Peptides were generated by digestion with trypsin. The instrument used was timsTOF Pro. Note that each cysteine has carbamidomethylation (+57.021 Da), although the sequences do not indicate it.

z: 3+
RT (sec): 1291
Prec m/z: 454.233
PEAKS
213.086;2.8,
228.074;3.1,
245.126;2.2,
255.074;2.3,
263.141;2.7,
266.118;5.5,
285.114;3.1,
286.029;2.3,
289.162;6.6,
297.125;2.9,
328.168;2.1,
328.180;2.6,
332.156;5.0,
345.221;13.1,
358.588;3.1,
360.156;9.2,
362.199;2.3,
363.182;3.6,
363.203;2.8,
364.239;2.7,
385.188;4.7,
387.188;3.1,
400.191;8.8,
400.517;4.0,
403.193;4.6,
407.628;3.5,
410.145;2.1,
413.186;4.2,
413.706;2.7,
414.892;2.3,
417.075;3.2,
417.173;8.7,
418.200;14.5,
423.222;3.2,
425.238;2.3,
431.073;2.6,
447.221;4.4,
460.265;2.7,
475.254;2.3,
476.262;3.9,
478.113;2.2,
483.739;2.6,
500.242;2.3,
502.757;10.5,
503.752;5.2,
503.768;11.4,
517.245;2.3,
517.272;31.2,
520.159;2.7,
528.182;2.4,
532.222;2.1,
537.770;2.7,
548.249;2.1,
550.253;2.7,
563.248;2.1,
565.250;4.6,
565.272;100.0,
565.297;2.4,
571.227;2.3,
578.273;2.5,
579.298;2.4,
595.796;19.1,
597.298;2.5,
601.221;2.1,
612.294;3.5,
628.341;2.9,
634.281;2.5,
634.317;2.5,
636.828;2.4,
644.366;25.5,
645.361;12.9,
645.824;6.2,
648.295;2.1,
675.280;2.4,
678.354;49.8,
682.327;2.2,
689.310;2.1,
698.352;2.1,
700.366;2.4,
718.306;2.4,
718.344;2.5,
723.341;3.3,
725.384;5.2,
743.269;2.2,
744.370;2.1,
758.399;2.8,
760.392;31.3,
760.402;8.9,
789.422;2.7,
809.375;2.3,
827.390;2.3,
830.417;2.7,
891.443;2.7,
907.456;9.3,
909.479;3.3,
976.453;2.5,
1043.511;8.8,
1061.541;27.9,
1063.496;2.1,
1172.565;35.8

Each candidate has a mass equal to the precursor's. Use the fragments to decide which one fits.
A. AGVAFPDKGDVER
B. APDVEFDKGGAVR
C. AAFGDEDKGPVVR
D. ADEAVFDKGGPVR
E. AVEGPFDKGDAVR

Choice E, AVEGPFDKGDAVR. For the b and y ions, the match counts are 0 for A, 2 for B, 0 for C, 0 for D and 8 for E.

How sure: confident
Interpreted peaks: y3 = 345.221, int PFD = 360.156, b8-H2O++ = 413.706, int GPFD = 417.173, y5-NH3 = 500.242, y9++ = 502.757, y5 = 517.272, y11++ = 595.796, y6-NH3 = 628.341, y6 = 645.361, y7 = 760.392, b8-NH3 = 827.390, y8 = 907.456, y10-H2O = 1043.511, y10 = 1061.541, y11-H2O = 1172.565